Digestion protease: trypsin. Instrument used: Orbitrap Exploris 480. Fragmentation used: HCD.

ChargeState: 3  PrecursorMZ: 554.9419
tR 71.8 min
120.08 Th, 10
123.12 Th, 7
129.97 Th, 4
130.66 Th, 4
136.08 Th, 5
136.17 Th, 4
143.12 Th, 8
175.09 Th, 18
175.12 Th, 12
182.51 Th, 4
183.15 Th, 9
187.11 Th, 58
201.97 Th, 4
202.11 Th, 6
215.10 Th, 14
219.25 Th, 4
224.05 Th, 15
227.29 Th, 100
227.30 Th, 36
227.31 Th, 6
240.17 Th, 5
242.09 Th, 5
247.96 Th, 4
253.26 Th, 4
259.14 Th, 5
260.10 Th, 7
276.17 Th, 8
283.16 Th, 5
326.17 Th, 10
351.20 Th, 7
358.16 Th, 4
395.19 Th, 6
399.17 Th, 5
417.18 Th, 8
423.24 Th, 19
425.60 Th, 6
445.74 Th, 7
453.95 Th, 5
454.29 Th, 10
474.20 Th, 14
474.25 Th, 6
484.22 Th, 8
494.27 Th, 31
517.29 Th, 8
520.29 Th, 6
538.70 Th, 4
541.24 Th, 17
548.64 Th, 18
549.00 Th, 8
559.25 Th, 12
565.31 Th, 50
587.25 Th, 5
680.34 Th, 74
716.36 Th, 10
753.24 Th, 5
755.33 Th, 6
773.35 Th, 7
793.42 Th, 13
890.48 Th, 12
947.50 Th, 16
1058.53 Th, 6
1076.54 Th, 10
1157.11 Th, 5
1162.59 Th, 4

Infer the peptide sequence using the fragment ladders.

Converting the precursor at m/z 554.9419 (3+) to neutral mass gives 1661.804 Da.

For the y series, read from the C-terminus and start from water plus a proton (19.018):
y1 175.12: +156.10 = R
y2 276.17: +101.05 = T
y3 423.24: +147.07 = F
y4 494.27: +71.03 = A
y5 565.31: +71.04 = A
y6 680.34: +115.03 = D
y7 793.42: +113.08 = L/I
y8 890.48: +97.06 = P
y9 947.50: +57.02 = G
y10 1076.54: +129.04 = E
Remaining mass between the last y ion and MH+: 586.27 = a stretch that the mass alone does not identify

b series, reading in from the N-terminus, initial value a proton (1.007):
b2 215.10: +214.09 = tentatively D + V, order unknown
b ion 417.18: +202.08 = tentatively A + M, or C + V, or T + T, order unknown
b ion 474.20: +57.02 = G
b ion 773.35: +299.15 = tentatively L/I + W, order unknown

Between the cleavages of b 474.20 and y 1076.54, by the precursor mass: 113.08 = L/I

Together the steps give {214.09}{202.08}GLEGPLDAAFTR, with each open stretch written as its mass. Any L could be I.

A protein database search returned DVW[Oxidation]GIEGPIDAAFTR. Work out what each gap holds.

The gap of 214.09 is DV, calculated 214.095.
The gap of 202.08 is W[Oxidation], calculated 202.074.
Calculated mass 1661.805 Da; observed 1661.804 Da.

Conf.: highly likely
Assigned peaks: [(120.08, "F immonium"), (175.12, "y_1"), (187.11, "a_2"), (215.10, "b_2"), (259.14, "y_2-NH3"), (260.10, "int. W[Oxidation]G"), (276.17, "y_2"), (283.16, "y_5++"), (326.17, "int. PID"), (399.17, "b_3-H2O"), (417.18, "b_3"), (423.24, "y_3"), (445.74, "y_8++"), (474.20, "b_4"), (474.25, "y_9++"), (494.27, "y_4"), (565.31, "y_5"), (680.34, "y_6"), (755.33, "b_7-H2O"), (773.35, "b_7"), (793.42, "y_7"), (890.48, "y_8"), (947.50, "y_9"), (1058.53, "y_10-H2O"), (1076.54, "y_10")]